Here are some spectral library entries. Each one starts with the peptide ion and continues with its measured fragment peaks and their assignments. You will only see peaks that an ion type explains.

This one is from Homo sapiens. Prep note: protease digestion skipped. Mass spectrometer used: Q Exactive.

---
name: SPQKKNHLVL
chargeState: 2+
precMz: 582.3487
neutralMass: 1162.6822
MZ: [157.097,185.092,231.170,295.141,410.722,458.261,458.756,538.832,723.456,820.452,851.550,905.531,933.533,979.606,1004.596,1014.572,1032.593]
relInt: [10,8,6,4,4,6,10,7,7,7,8,37,94,5,43,18,100]
label: ["a2","b2","y2","b3-H2O","b7²⁺","b8-H2O²⁺","b8-NH3²⁺","y9²⁺","y6","b7","y7","a8","b8","y8","a9","b9-H2O","b9"]
Confidence: 0.99

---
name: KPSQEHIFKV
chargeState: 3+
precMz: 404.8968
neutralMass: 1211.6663
MZ: [120.078,157.097,185.092,226.155,229.155,246.181,251.150,267.108,276.171,345.663,378.208,380.195,393.252,410.719,442.190,482.198,506.333,533.785,553.260,570.283,579.252,643.394,679.351,689.330,690.319,692.333,707.347,772.437,803.409,820.433,883.469,900.485,967.495,970.504,987.525,1084.578,1212.673]
relInt: [6,5,5,3,2,19,2,2,17,7,2,3,13,4,5,4,7,4,6,4,30,5,7,2,7,32,29,5,8,8,5,6,39,6,32,100,23]
label: ["Imm-F","b3²⁺","int(PS)","b2","y2-NH3","y2","int(HI)","int(EH)","int(FK)","b6-NH3²⁺","y6-NH3²⁺","int(EHI)","y3","b7²⁺","int(PSQE)","int(SQEH)","y4","y9-H2O²⁺","b5-NH3","b5","int(PSQEH)","y5","a6","b6-H2O","b6-NH3","int(PSQEHI)","b6","y6","b7-NH3","b7","y7-NH3","y7","b8","y8-NH3","y8","y9","parent"]
Confidence: 0.99

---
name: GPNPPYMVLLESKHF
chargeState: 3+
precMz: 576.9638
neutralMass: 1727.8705
MZ: [120.079,127.086,136.076,155.081,184.108,212.103,233.129,252.097,261.124,269.121,285.134,303.145,358.177,489.219,491.234,518.271,588.285,626.291,647.314,701.370,740.304,757.332,760.399,839.369,856.406,873.486,972.548,1103.583,1363.701,1442.749,1460.759]
relInt: [8,17,5,10,3,7,4,6,4,4,4,30,4,5,4,7,10,3,10,6,5,9,22,3,6,21,8,8,36,7,100]
label: ["Imm-F","a2","Imm-Y","b2","int(PN-CO)","int(PN)","int(PY-CO)","b3-NH3","int(PY)","b3","y2-H2O","y2","int(PPY)","int(PPYM)","int(PYMV)","y4","int(PPYMV)","b6","y5","int(PPYMVL)","b7-NH3","b7","y6","b8-NH3","b8","y7","y8","y9","y11","y12-H2O","y12"]
Confidence: 0.99

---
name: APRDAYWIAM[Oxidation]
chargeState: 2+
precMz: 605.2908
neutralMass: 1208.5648
MZ: [136.076,141.102,159.092,166.053,169.097,173.092,237.090,254.162,350.174,440.223,511.264,646.333,657.299,674.326,832.407,860.403,945.491,973.489,1016.529,1044.524]
relInt: [3,1,7,39,2,11,54,2,2,2,3,4,1,19,29,100,68,67,21,43]
label: ["Imm-Y","a2","Imm-W","y1","b2","y2-CH4SO","y2","int(PR)","y3","b4","b5","a6","b6-NH3","b6","a7","b7","a8","b8","a9","b9"]
Confidence: 0.99